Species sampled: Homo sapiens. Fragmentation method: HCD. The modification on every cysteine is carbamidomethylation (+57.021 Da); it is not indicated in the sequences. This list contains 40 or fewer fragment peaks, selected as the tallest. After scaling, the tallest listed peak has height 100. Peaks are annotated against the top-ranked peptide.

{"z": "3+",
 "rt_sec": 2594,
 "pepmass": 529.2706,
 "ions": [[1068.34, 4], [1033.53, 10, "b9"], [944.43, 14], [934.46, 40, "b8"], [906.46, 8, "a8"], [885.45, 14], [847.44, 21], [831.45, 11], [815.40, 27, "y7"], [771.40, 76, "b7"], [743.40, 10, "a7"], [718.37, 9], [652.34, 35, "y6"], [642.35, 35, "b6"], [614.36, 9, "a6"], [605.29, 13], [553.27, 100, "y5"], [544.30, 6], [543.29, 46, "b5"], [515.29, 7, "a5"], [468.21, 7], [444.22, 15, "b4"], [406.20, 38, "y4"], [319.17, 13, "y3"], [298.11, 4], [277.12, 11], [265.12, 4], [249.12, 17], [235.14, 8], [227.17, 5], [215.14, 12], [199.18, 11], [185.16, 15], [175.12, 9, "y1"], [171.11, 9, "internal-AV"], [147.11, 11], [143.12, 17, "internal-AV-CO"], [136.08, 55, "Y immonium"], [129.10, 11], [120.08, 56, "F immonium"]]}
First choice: RSEAVVEYVFSGSR (prob. 0.99)
Mods: none; Theoretical neutral mass: 1584.7896 Da; Mass error: +0.2 ppm; Order not fixed by the main ion series: R1-A4, G12-S13